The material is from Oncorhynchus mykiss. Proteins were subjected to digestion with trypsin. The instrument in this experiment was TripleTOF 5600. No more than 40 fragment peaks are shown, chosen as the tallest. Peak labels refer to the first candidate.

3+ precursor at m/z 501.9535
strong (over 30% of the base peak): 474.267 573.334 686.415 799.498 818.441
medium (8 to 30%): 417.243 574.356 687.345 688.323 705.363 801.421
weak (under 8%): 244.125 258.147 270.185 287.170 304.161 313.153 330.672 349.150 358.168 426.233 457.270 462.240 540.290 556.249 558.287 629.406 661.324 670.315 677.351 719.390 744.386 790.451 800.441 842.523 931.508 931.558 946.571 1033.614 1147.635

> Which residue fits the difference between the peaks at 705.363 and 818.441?
The match is leucine or isoleucine (L/I): gap 113.078, residue mass 113.084.

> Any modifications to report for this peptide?
No.

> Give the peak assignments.
ion	m/z
y2 +ER	304.161
y3 +L	417.243
y4 +G	474.267
y5 +V	573.334
y5++	287.170
y6 +L	686.415
y7 +I	799.498
y8 +F	946.571
y9 +S	1033.614
y10 +N	1147.635
b3 +ISG	258.147
b6 +VNS	558.287
b7 +F	705.363
b8 +I	818.441
b9 +L	931.508
b7-H2O	687.345
b7-NH3	688.323
b8-H2O	800.441
b8-NH3	801.421
int NSF	349.150

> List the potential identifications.
ISGVNSFILVGLER
Est. probability: 99%

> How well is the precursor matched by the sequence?
The theoretical m/z is 501.9558, which gives an error of -4.7 ppm.

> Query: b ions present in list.
b3, b6, b7, b8 and b9.

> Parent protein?
Collagen alpha-3(VI) chain (A0A8C7T7K8), residues 4628 to 4641; the same sequence is also encoded elsewhere (other genes: 10).